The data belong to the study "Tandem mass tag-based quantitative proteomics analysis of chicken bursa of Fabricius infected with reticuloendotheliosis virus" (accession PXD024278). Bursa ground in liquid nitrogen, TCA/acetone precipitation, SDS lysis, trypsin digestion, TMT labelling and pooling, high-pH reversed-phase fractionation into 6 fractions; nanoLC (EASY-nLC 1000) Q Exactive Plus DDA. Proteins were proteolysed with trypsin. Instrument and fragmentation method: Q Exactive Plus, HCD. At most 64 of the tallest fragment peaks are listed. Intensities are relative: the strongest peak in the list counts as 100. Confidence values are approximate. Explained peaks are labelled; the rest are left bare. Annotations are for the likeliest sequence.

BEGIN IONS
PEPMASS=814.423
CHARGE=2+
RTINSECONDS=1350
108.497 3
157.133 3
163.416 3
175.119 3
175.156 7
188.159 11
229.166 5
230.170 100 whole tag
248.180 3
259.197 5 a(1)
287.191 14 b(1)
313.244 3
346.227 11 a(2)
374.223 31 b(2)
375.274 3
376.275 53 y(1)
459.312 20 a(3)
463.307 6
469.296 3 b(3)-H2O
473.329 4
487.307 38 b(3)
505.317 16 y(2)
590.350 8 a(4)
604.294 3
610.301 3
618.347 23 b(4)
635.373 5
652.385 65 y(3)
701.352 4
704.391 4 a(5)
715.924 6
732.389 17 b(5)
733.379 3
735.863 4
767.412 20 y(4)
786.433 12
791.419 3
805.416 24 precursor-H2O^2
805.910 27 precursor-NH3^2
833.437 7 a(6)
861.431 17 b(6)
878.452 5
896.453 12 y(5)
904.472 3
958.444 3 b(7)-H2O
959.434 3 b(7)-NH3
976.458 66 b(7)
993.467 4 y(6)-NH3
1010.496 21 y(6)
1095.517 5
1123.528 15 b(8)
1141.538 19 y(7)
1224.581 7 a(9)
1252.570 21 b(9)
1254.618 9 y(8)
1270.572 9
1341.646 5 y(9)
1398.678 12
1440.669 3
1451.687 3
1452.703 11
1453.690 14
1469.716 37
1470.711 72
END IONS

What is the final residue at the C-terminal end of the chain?
Lysine, i.e. K.

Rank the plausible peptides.
(+229.16)-GSLMNEDFEK(+229.16) (99%)

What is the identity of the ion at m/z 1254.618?
m/z 1254.618: y(8), the last 8 residues (LMNEDFEK), charge 1+.

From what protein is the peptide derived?
Protein kinase C and casein kinase substrate in neurons protein 2 (PACSIN2, O13154), residues 102 to 111.

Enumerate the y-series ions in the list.
y1, y2, y3, y4, y5, y6, y7, y8 and y9.

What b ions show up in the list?
b1, b2, b3, b4, b5, b6, b7, b8 and b9.